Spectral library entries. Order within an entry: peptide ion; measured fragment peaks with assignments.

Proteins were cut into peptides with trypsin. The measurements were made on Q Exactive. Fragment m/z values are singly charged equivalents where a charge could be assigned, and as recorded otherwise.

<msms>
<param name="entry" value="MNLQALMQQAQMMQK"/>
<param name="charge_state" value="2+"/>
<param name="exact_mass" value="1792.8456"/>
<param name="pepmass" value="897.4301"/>
<peaks>
<peak mz="101.071" y="15" annotation="imm(Q)"/>
<peak mz="104.053" y="46" annotation="imm(M)"/>
<peak mz="110.071" y="12"/>
<peak mz="120.081" y="22"/>
<peak mz="129.066" y="6"/>
<peak mz="129.102" y="15" annotation="y1-18"/>
<peak mz="130.086" y="12" annotation="y1-17"/>
<peak mz="136.075" y="16"/>
<peak mz="147.112" y="19" annotation="y1"/>
<peak mz="157.133" y="5" annotation="int. AL-28"/>
<peak mz="159.091" y="5"/>
<peak mz="175.118" y="8"/>
<peak mz="185.128" y="5" annotation="int. AL"/>
<peak mz="200.102" y="13" annotation="int. QA"/>
<peak mz="200.139" y="12" annotation="int. NL-28"/>
<peak mz="201.069" y="13"/>
<peak mz="214.118" y="9"/>
<peak mz="228.133" y="12" annotation="int. NL"/>
<peak mz="229.063" y="11" annotation="b2-17"/>
<peak mz="229.154" y="5"/>
<peak mz="240.134" y="6"/>
<peak mz="242.149" y="23" annotation="int. LQ"/>
<peak mz="246.090" y="100" annotation="b2"/>
<peak mz="257.159" y="8" annotation="y2-18"/>
<peak mz="258.144" y="22" annotation="y2-17"/>
<peak mz="260.106" y="17" annotation="int. MQ"/>
<peak mz="275.170" y="11" annotation="y2"/>
<peak mz="311.134" y="7"/>
<peak mz="313.187" y="19" annotation="int. LQA"/>
<peak mz="314.152" y="8"/>
<peak mz="328.160" y="6" annotation="int. QQA"/>
<peak mz="331.142" y="5" annotation="int. AQM"/>
<peak mz="342.146" y="5" annotation="b3-17"/>
<peak mz="351.202" y="5"/>
<peak mz="356.192" y="10" annotation="int. NLQ"/>
<peak mz="359.173" y="33" annotation="b3"/>
<peak mz="376.199" y="8"/>
<peak mz="391.154" y="15"/>
<peak mz="406.211" y="18" annotation="y3"/>
<peak mz="409.168" y="10"/>
<peak mz="410.202" y="6"/>
<peak mz="427.235" y="8"/>
<peak mz="459.200" y="5" annotation="int. MQQA"/>
<peak mz="470.208" y="6" annotation="b4-17"/>
<peak mz="487.232" y="7" annotation="b4"/>
<peak mz="496.223" y="6"/>
<peak mz="537.250" y="24" annotation="y4"/>
<peak mz="541.243" y="16" annotation="b5-17"/>
<peak mz="558.267" y="11" annotation="b5"/>
<peak mz="570.232" y="6"/>
<peak mz="637.313" y="7"/>
<peak mz="648.285" y="7" annotation="y5-17"/>
<peak mz="654.330" y="11"/>
<peak mz="665.305" y="8" annotation="y5"/>
<peak mz="671.339" y="5"/>
<peak mz="736.342" y="20" annotation="y6"/>
<peak mz="774.378" y="5"/>
<peak mz="847.368" y="10"/>
<peak mz="864.405" y="11" annotation="y7"/>
<peak mz="975.436" y="9" annotation="y8-17"/>
<peak mz="992.464" y="11" annotation="y8"/>
<peak mz="1123.501" y="25" annotation="y9"/>
<peak mz="1236.580" y="10" annotation="y10"/>
<peak mz="1307.624" y="9" annotation="y11"/>
</peaks>
</msms>
ID confidence: 99%

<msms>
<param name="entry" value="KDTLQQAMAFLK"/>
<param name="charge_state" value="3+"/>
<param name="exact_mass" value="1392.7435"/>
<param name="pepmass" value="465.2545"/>
<peaks>
<peak mz="101.071" y="100" annotation="imm(Q)"/>
<peak mz="104.053" y="24" annotation="imm(M)"/>
<peak mz="110.071" y="23"/>
<peak mz="120.080" y="92" annotation="imm(F)"/>
<peak mz="127.086" y="15"/>
<peak mz="129.065" y="36"/>
<peak mz="129.102" y="87" annotation="y1-18"/>
<peak mz="130.065" y="14"/>
<peak mz="130.086" y="48" annotation="y1-17"/>
<peak mz="136.075" y="63"/>
<peak mz="141.102" y="9"/>
<peak mz="143.117" y="16"/>
<peak mz="147.112" y="74" annotation="y1"/>
<peak mz="155.081" y="13"/>
<peak mz="159.091" y="15"/>
<peak mz="171.112" y="11"/>
<peak mz="173.128" y="55"/>
<peak mz="175.090" y="12" annotation="int. AM-28"/>
<peak mz="175.118" y="14"/>
<peak mz="185.164" y="13"/>
<peak mz="187.107" y="12"/>
<peak mz="187.143" y="10" annotation="int. TL-28"/>
<peak mz="188.201" y="11"/>
<peak mz="191.118" y="14" annotation="int. AF-28"/>
<peak mz="195.112" y="9"/>
<peak mz="197.164" y="10"/>
<peak mz="201.123" y="14"/>
<peak mz="203.084" y="33" annotation="int. AM"/>
<peak mz="215.139" y="12" annotation="int. TL"/>
<peak mz="215.636" y="12"/>
<peak mz="219.112" y="20" annotation="int. AF"/>
<peak mz="226.118" y="15" annotation="b2-18"/>
<peak mz="227.101" y="18" annotation="b2-17"/>
<peak mz="233.164" y="17"/>
<peak mz="240.097" y="23"/>
<peak mz="244.128" y="63" annotation="b2"/>
<peak mz="260.196" y="56" annotation="y2"/>
<peak mz="274.121" y="19" annotation="int. AMA"/>
<peak mz="293.663" y="16" annotation="b5^2+"/>
<peak mz="314.116" y="11"/>
<peak mz="340.184" y="9"/>
<peak mz="345.176" y="24" annotation="b3"/>
<peak mz="349.150" y="9"/>
<peak mz="350.151" y="39" annotation="int. MAF"/>
<peak mz="357.211" y="10"/>
<peak mz="361.024" y="17"/>
<peak mz="362.024" y="17"/>
<peak mz="385.152" y="13"/>
<peak mz="407.262" y="30" annotation="y3"/>
<peak mz="440.250" y="18" annotation="b4-18"/>
<peak mz="456.209" y="12"/>
<peak mz="458.260" y="56" annotation="b4"/>
<peak mz="475.286" y="36"/>
<peak mz="478.301" y="56" annotation="y4"/>
<peak mz="586.318" y="31" annotation="b5"/>
<peak mz="598.391" y="9"/>
<peak mz="603.343" y="12"/>
<peak mz="609.342" y="67" annotation="y5"/>
<peak mz="644.383" y="14"/>
<peak mz="656.398" y="13"/>
<peak mz="680.377" y="40" annotation="y6"/>
<peak mz="730.432" y="17"/>
<peak mz="790.427" y="10"/>
<peak mz="791.404" y="15" annotation="y7-17"/>
</peaks>
</msms>
ID confidence: 99%

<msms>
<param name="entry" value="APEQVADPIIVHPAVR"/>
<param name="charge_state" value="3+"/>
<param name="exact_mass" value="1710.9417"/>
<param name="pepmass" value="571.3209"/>
<peaks>
<peak mz="102.055" y="4" annotation="imm(E)"/>
<peak mz="110.071" y="24" annotation="imm(H)"/>
<peak mz="129.066" y="7"/>
<peak mz="129.101" y="3"/>
<peak mz="141.102" y="19" annotation="a2"/>
<peak mz="143.118" y="4" annotation="int. VA-28"/>
<peak mz="169.097" y="20" annotation="b2"/>
<peak mz="171.113" y="5" annotation="int. VA"/>
<peak mz="175.118" y="11" annotation="y1"/>
<peak mz="180.061" y="3"/>
<peak mz="183.149" y="20" annotation="int. PI-28"/>
<peak mz="187.143" y="3"/>
<peak mz="199.107" y="9" annotation="int. PE-28"/>
<peak mz="199.180" y="15" annotation="int. II-28"/>
<peak mz="200.139" y="6" annotation="int. QV-28"/>
<peak mz="211.144" y="11" annotation="int. PI"/>
<peak mz="215.140" y="5"/>
<peak mz="227.102" y="11" annotation="int. PE"/>
<peak mz="227.174" y="17" annotation="int. II"/>
<peak mz="228.133" y="4" annotation="int. QV"/>
<peak mz="237.135" y="3" annotation="int. VH"/>
<peak mz="240.097" y="10" annotation="int. EQ-18"/>
<peak mz="243.094" y="22"/>
<peak mz="258.107" y="9" annotation="int. EQ"/>
<peak mz="284.123" y="4" annotation="int. ADP"/>
<peak mz="290.170" y="8" annotation="y5^2+"/>
<peak mz="298.137" y="5" annotation="b3"/>
<peak mz="311.171" y="4"/>
<peak mz="315.165" y="4"/>
<peak mz="324.227" y="8" annotation="int. PII"/>
<peak mz="326.132" y="18"/>
<peak mz="328.224" y="5"/>
<peak mz="339.166" y="5"/>
<peak mz="344.142" y="100"/>
<peak mz="355.161" y="12" annotation="int. PEQ"/>
<peak mz="356.177" y="2"/>
<peak mz="396.184" y="3"/>
<peak mz="425.252" y="6" annotation="y4-17"/>
<peak mz="426.196" y="5" annotation="b4"/>
<peak mz="439.212" y="5"/>
<peak mz="440.221" y="5"/>
<peak mz="442.276" y="66" annotation="y4"/>
<peak mz="454.227" y="3" annotation="int. PEQV"/>
<peak mz="457.221" y="5"/>
<peak mz="497.268" y="3" annotation="a5"/>
<peak mz="525.260" y="4" annotation="b5"/>
<peak mz="552.294" y="4"/>
<peak mz="553.299" y="10"/>
<peak mz="562.310" y="3" annotation="y5-17"/>
<peak mz="579.335" y="40" annotation="y5"/>
<peak mz="624.565" y="2"/>
<peak mz="640.294" y="6" annotation="int. PEQVAD"/>
<peak mz="678.400" y="41" annotation="y6"/>
<peak mz="711.328" y="17" annotation="b7"/>
<peak mz="791.484" y="44" annotation="y7"/>
<peak mz="904.568" y="4" annotation="y8"/>
<peak mz="921.468" y="7" annotation="b9"/>
<peak mz="1001.621" y="36"/>
<peak mz="1001.630" y="12" annotation="y9"/>
<peak mz="1002.610" y="9"/>
<peak mz="1002.836" y="3"/>
<peak mz="1126.897" y="2"/>
<peak mz="1233.278" y="2"/>
<peak mz="1564.803" y="2"/>
</peaks>
</msms>
ID confidence: 99%

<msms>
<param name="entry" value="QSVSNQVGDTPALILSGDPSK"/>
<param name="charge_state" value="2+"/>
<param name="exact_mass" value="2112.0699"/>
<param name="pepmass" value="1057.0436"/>
<peaks>
<peak mz="101.071" y="15" annotation="a1"/>
<peak mz="110.071" y="6"/>
<peak mz="129.102" y="13" annotation="y1-18"/>
<peak mz="130.087" y="8" annotation="y1-17"/>
<peak mz="132.077" y="6"/>
<peak mz="136.076" y="5"/>
<peak mz="141.103" y="5" annotation="int. PA-28"/>
<peak mz="147.112" y="21" annotation="y1"/>
<peak mz="169.097" y="14" annotation="int. PA"/>
<peak mz="180.076" y="7"/>
<peak mz="184.072" y="7" annotation="int. SN-18"/>
<peak mz="185.092" y="5" annotation="int. PS"/>
<peak mz="188.103" y="7" annotation="a2"/>
<peak mz="198.087" y="19" annotation="b2-18"/>
<peak mz="199.072" y="6" annotation="b2-17"/>
<peak mz="201.124" y="5" annotation="int. LS"/>
<peak mz="202.083" y="12" annotation="int. SN"/>
<peak mz="216.098" y="20" annotation="b2"/>
<peak mz="234.145" y="13" annotation="y2"/>
<peak mz="243.109" y="9" annotation="int. NQ"/>
<peak mz="252.134" y="7"/>
<peak mz="279.145" y="5"/>
<peak mz="280.129" y="12"/>
<peak mz="282.182" y="12" annotation="int. PAL"/>
<peak mz="297.155" y="26" annotation="b3-18"/>
<peak mz="298.141" y="10" annotation="b3-17"/>
<peak mz="313.114" y="11"/>
<peak mz="313.188" y="7" annotation="y3-18"/>
<peak mz="315.164" y="18" annotation="b3"/>
<peak mz="330.139" y="18" annotation="int. SNQ"/>
<peak mz="331.196" y="100" annotation="y3"/>
<peak mz="366.177" y="6"/>
<peak mz="367.162" y="13"/>
<peak mz="373.172" y="5" annotation="int. VGDT"/>
<peak mz="384.188" y="13" annotation="b4-18"/>
<peak mz="385.174" y="11" annotation="b4-17"/>
<peak mz="395.266" y="7" annotation="int. PALI"/>
<peak mz="412.182" y="6"/>
<peak mz="429.207" y="12" annotation="int. VSNQ"/>
<peak mz="481.205" y="18"/>
<peak mz="482.193" y="9"/>
<peak mz="498.230" y="12" annotation="b5-18"/>
<peak mz="499.213" y="18" annotation="b5-17"/>
<peak mz="503.243" y="15" annotation="y5"/>
<peak mz="516.242" y="9" annotation="b5"/>
<peak mz="590.274" y="51" annotation="y6"/>
<peak mz="609.259" y="10"/>
<peak mz="610.246" y="14"/>
<peak mz="626.288" y="9" annotation="b6-18"/>
<peak mz="627.272" y="45" annotation="b6-17"/>
<peak mz="650.345" y="7"/>
<peak mz="703.359" y="51" annotation="y7"/>
<peak mz="726.341" y="16" annotation="b7-17"/>
<peak mz="767.425" y="7"/>
<peak mz="816.440" y="12" annotation="y8"/>
<peak mz="929.528" y="10" annotation="y9"/>
<peak mz="1048.029" y="7" annotation="precursor-18^2+"/>
<peak mz="1097.617" y="47" annotation="y11"/>
<peak mz="1198.646" y="15" annotation="y12"/>
<peak mz="1370.721" y="56" annotation="y14"/>
<peak mz="1469.772" y="6" annotation="y15"/>
<peak mz="1470.741" y="10"/>
<peak mz="1937.938" y="16"/>
<peak mz="2114.083" y="14"/>
</peaks>
</msms>
ID confidence: 99%